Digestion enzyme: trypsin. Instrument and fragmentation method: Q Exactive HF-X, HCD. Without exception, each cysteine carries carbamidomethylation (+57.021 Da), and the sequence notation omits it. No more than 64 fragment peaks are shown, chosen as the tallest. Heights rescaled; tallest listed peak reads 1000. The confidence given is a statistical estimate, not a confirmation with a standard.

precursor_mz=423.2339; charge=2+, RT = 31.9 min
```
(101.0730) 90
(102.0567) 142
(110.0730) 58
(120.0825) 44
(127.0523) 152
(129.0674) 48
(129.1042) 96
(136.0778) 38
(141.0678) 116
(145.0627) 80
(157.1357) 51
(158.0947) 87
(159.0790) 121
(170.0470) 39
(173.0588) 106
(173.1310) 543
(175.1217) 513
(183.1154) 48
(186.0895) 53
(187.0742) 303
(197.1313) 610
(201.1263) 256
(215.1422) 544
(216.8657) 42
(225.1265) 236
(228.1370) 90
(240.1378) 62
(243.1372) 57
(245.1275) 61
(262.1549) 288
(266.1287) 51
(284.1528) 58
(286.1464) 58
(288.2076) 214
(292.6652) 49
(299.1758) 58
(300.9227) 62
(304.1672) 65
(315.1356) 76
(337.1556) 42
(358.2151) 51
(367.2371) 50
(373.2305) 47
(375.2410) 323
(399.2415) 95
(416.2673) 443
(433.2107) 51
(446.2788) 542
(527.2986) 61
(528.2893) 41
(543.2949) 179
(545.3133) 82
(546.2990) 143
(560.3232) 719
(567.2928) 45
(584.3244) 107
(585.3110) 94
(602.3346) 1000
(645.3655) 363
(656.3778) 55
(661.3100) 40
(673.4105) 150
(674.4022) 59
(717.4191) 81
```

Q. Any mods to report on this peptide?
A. No reportable modification.

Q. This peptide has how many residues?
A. Length: 8 residues.

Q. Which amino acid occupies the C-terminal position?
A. R (arginine).

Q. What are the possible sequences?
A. GDLNAISR
Probability: 0.99

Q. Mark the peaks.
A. a2+ at 145.0627, y1-NH3+ at 158.0947, b2+ at 173.0588, y1+ at 175.1217, y2-NH3+ at 245.1275, y2+ at 262.1549, b3+ at 286.1464, internal LNA at 299.1758, y3-NH3+ at 358.2151, y3+ at 375.2410, y4+ at 446.2788, y5-NH3+ at 543.2949, y5+ at 560.3232, y6-NH3+ at 656.3778, y6+ at 673.4105

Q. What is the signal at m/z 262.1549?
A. The peak at m/z 262.1549 is the ion y2+, which here means the last 2 residues (SR), charge 1+.

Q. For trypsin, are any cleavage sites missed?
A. Count: 0.